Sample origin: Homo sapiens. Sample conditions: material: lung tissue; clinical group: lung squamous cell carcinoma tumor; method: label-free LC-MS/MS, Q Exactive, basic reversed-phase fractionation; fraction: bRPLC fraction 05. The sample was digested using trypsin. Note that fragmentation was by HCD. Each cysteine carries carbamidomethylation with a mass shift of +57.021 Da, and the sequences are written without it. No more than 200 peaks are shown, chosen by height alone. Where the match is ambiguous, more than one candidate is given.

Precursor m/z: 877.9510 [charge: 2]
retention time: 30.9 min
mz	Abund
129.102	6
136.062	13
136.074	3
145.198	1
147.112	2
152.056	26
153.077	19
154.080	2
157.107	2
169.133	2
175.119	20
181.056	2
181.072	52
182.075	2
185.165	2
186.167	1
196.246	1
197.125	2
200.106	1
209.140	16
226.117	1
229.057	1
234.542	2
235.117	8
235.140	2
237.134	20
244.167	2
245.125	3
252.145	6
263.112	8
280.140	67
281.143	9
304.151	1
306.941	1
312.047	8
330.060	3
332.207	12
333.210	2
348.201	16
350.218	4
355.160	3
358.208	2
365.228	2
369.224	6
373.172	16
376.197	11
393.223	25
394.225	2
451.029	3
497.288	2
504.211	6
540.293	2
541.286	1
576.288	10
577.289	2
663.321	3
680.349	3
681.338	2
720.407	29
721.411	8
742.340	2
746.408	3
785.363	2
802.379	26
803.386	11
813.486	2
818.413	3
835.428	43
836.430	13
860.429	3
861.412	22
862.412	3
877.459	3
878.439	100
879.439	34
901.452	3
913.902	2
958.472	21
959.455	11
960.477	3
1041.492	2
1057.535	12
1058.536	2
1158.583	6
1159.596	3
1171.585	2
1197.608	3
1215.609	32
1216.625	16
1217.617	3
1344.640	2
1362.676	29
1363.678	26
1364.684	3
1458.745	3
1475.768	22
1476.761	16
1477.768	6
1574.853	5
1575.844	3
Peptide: [Carbamyl]-HVLFGTVGVPEHTYR (99%)
Mods: carbamylation on the N-terminus
Formula: C80H119N23O22
Monoisotopic mass: 1753.8900 Da
Error: -1.5 ppm
From protein: Thy-1 membrane glycoprotein (THY1, P04216)
Residues: 61-75
Order not shown by the fragments: P10-E11, H12-Y14
Fragment ions:
175.12  y1
576.29  y4
802.38  y6
901.45  y7
958.47  y8
1057.54  y9
1158.58  y10
1215.61  y11
1362.68  y12
1475.77  y13
181.07  b1
280.14  b2
393.22  b3
540.29  b4
157.11  y1-H2O
785.36  y6-NH3
1197.61  y11-H2O
1458.75  y13-NH3
680.35  b6-H2O
153.08  a1
252.15  a2
365.23  a3
136.07  Imm-Y
154.08  a1 13C
182.08  b1 13C
281.14  b2 13C
394.23  b3 13C
577.29  y4 13C
803.39  y6 13C
1058.54  y9 13C
1159.60  y10 13C
1363.68  y12 13C
1364.68  y12 13C2
1476.76  y13 13C
1477.77  y13 13C2